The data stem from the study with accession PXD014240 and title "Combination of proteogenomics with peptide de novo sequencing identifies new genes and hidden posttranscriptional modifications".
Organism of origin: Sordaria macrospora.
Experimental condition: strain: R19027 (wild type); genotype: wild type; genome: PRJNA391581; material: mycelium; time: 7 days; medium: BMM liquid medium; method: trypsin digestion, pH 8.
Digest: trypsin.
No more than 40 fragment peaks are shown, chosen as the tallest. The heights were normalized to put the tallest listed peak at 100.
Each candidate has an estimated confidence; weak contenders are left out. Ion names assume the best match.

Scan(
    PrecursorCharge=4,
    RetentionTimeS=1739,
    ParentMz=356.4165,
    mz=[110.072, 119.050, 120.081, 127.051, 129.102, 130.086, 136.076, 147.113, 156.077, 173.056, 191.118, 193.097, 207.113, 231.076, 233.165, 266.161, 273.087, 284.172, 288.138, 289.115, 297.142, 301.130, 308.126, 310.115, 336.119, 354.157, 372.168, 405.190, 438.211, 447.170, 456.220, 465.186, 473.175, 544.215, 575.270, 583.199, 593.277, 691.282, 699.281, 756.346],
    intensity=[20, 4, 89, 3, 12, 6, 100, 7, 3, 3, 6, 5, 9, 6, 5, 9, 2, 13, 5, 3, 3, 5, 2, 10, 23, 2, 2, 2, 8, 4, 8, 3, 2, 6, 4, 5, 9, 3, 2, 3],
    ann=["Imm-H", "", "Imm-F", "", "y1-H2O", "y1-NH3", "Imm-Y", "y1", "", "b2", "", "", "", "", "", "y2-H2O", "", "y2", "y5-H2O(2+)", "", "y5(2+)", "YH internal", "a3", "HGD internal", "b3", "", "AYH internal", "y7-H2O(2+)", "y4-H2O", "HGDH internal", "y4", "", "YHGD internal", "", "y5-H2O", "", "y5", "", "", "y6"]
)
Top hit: DGYLFAYHGDHK
ID confidence: 0.99
PTMs: none; Molecular formula: C66H87N17O19; Matched intensity: 84%; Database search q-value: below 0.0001; Protein: alpha-glucosidase (SMACR_08406, A0A8S8ZKS2); Stretches of unproven order: D1-G2, L4-A6, G9-D10